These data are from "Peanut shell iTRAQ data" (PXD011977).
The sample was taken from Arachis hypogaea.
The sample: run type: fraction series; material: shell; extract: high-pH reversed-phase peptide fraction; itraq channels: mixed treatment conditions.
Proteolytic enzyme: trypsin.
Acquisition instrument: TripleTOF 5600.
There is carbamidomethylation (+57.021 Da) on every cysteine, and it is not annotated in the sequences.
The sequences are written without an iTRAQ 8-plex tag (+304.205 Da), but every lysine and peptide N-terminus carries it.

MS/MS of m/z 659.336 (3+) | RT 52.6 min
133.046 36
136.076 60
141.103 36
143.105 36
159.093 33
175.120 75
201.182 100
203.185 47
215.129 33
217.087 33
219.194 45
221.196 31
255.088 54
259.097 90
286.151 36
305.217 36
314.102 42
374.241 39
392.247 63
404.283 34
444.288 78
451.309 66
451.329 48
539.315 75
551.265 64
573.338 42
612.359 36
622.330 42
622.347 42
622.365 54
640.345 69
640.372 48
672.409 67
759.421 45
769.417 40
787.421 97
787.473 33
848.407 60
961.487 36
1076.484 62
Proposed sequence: SFTFIDECVEGVLR - 0.99
Modifications: only the fixed ones | Formula: C81[13C]7H138N21[15N]O27S | Calculated monoisotopic mass: 1975.0028 Da | Bond coverage: 9 of 13 | Residues whose order the peaks leave open: I5-D6, E7-C8, G11-L13
Annotation: [(175.12, "y1"), (305.22, "intact tag"), (392.25, "b1"), (444.29, "y4"), (539.32, "b2"), (573.34, "y5"), (612.36, "a3"), (622.35, "b3-H2O"), (640.37, "b3"), (672.41, "y6"), (769.42, "b4-H2O"), (787.42, "b4"), (961.49, "y8")]